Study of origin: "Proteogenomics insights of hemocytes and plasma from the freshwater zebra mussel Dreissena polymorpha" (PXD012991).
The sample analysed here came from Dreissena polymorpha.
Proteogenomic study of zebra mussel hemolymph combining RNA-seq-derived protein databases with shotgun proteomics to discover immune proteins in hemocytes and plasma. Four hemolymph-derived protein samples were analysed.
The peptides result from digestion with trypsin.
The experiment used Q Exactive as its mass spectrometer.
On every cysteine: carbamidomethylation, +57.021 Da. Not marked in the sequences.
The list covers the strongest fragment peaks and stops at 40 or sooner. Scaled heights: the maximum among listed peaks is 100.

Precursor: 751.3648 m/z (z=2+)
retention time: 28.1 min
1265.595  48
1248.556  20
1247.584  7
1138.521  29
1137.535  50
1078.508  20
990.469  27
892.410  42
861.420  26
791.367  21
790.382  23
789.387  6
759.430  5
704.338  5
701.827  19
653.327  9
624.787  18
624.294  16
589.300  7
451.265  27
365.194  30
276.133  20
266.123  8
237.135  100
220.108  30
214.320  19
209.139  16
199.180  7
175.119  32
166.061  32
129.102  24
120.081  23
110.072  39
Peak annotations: 175.12: y1 +R, 451.27: y3 +YI, 653.33: y5 +SD, 790.38: y6 +H, 861.42: y7 +A, 990.47: y8 +E, 1137.54: y9 +F, 1265.60: y10 +Q, 701.83: y11(2+) +H, 237.14: b2 +VH, 365.19: b3 +Q, 1247.58: y10-H2O, 1248.56: y10-NH3, 624.29: y10-H2O(2+), 624.79: y10-NH3(2+), 209.14: a2, 266.12: internal HQ, 276.13: internal QF, 110.07: immonium H, 120.08: immonium F
Call: VHQFEAHSDYIR
Probability: 99%
Modifications: none
Monoisotopic mass: 1500.7110 Da
Precursor error: +2.7 ppm
Source protein: Uncharacterized protein (DPMN_161731, A0A9D4EQ55)
Location: 14-25
Organism: Dreissena polymorpha
Order not fixed by the main ion series: S8-D9, Y10-I11